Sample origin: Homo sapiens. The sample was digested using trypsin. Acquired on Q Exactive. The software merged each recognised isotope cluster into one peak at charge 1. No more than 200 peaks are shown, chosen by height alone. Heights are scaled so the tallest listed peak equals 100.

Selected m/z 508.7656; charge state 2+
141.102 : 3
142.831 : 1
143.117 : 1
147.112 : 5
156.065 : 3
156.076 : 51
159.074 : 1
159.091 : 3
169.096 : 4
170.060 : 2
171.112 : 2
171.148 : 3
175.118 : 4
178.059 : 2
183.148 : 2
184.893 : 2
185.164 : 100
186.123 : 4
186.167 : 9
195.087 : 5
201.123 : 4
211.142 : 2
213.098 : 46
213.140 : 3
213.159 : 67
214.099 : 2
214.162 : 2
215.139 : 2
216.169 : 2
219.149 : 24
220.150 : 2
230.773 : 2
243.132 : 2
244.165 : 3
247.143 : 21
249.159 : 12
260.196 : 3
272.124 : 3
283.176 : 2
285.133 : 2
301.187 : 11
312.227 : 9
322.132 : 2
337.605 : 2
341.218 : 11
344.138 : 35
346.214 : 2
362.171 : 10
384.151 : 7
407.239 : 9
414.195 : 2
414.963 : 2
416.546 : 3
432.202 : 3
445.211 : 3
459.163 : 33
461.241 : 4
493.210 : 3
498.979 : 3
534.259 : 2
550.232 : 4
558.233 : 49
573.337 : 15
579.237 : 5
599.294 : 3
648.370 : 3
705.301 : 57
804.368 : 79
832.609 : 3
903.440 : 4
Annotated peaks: [(156.076, "y1"), (213.098, "y2"), (344.138, "y3"), (459.163, "y4"), (558.233, "y5"), (705.301, "y6"), (804.368, "y7"), (903.440, "y8"), (213.159, "b2"), (312.227, "b3"), (195.087, "y2-H2O"), (185.164, "a2"), (219.149, "int(VF-CO)"), (247.143, "int(VF)"), (346.214, "int(VVF)"), (362.171, "int(FVD)"), (461.241, "int(VFVD)"), (493.210, "int(FVDM)"), (186.167, "a2 M+1"), (214.099, "y2 M+1"), (214.162, "b2 M+1"), (220.150, "int(VF-CO) M+1")]
Peptide: IVVFVDMGH, very high
Modified residues: none | Formula: C47H73N11O12S | Monoisotopic mass: 1015.5161 Da | Mass error: +0.5 ppm | Intensity explained: 77% | Source protein: Heat shock protein 105 kDa (HSPH1, Q92598) | Taxon: Homo sapiens | Measured neutral mass: 1015.517 Da | Cleavage: one end was not made by the enzyme | Order not fixed by the main ion series: none